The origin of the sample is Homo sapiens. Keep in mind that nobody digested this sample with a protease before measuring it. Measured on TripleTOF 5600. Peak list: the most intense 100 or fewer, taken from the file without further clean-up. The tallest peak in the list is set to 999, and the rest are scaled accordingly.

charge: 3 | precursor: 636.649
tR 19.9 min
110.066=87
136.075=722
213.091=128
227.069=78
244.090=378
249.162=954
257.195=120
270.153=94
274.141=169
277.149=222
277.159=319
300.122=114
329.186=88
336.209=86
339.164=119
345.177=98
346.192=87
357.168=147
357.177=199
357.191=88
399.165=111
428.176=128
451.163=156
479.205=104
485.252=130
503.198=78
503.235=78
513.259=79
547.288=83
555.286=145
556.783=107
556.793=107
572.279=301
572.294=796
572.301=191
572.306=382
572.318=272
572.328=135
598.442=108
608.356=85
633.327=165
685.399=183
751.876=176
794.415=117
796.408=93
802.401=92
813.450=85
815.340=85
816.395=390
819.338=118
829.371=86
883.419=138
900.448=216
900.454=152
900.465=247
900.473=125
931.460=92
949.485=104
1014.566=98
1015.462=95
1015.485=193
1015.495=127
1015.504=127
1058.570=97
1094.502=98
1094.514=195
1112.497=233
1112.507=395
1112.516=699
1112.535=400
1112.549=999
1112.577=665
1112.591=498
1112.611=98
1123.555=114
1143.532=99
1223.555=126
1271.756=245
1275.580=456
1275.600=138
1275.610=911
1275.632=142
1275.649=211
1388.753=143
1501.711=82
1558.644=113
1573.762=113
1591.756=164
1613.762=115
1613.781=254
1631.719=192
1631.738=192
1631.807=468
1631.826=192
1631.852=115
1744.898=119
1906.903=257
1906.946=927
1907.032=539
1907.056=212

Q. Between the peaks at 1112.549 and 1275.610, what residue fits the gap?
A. Gap: 163.061 | Match: tyrosine (Y) | Residue mass: 163.063

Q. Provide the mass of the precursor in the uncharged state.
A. 1906.925 Da, obtained as 3 × (m/z − 1.00728).

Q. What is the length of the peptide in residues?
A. The peptide is 15 residues long.

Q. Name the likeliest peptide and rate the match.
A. {"YLENIYPDSQIPRHY": 0.99}

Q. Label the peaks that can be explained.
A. {"572.29": "y4+", "813.45": "y6+", "900.47": "y7+", "1015.50": "y8+", "1112.55": "y9+", "556.78": "y9++", "1275.61": "y10+", "751.88": "y12++", "1631.81": "y13+", "816.40": "y13++", "1744.90": "y14+", "277.16": "b2+", "633.33": "b5+", "1223.56": "b10+", "796.41": "y6-NH3+", "1613.76": "y13-H2O+", "249.16": "a2+", "300.12": "PDS internal", "357.18": "LEN internal", "428.18": "PDSQ internal", "136.08": "immonium Y"}

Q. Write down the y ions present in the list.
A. y4, y6, y7, y8, y9, y10, y12, y13 and y14.